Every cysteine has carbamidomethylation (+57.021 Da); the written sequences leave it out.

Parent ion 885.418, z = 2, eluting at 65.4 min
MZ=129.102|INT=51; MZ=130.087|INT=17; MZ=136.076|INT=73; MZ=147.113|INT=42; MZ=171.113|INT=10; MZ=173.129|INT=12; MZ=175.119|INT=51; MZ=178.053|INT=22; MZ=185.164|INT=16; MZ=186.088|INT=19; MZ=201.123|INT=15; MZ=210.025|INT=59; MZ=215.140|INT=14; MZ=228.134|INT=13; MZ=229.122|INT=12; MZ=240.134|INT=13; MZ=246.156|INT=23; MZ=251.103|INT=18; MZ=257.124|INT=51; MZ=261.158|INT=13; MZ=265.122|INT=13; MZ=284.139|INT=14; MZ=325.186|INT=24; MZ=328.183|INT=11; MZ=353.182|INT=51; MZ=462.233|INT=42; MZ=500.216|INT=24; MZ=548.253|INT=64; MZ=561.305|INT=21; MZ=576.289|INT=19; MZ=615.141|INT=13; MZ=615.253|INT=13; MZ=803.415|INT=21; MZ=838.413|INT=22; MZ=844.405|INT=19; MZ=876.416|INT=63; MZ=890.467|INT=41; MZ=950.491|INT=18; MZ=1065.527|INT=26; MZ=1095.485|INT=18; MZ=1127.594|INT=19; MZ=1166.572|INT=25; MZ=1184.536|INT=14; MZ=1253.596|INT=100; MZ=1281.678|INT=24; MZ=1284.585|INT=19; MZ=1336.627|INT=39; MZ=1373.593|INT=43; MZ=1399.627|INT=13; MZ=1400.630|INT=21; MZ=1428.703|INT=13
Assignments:
175.119,y1 +R
246.156,y2 +A
462.233,y4 +SE
561.305,y5 +V
803.415,y7 +EL
950.491,y8 +F
1065.527,y9 +D
1166.572,y10 +T
1253.596,y11 +S
1400.630,y12 +M[Oxidation]
186.088,b2 +QG
257.124,b3 +A
353.182,b4-17
500.216,b5-17
876.416,parent-18^2
ID: QGALM[Oxidation]STDFELVSEAR, probable, 90%
Mods: oxidation on M5; Theoretical neutral mass: 1768.8302 Da; Backbone bonds with an ion: 12 of 15; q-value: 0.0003; Residues the ladder does not order: Q1-G2, E10-L11, S13-E14

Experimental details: Conditions of this sample: organism: human gut metagenome; material: feces; clinical group: healthy; extract: protein fraction from sequential DNA/RNA/protein extraction, in-gel tryptic digest. Cleaved with trypsin. MS used: Q Exactive HF.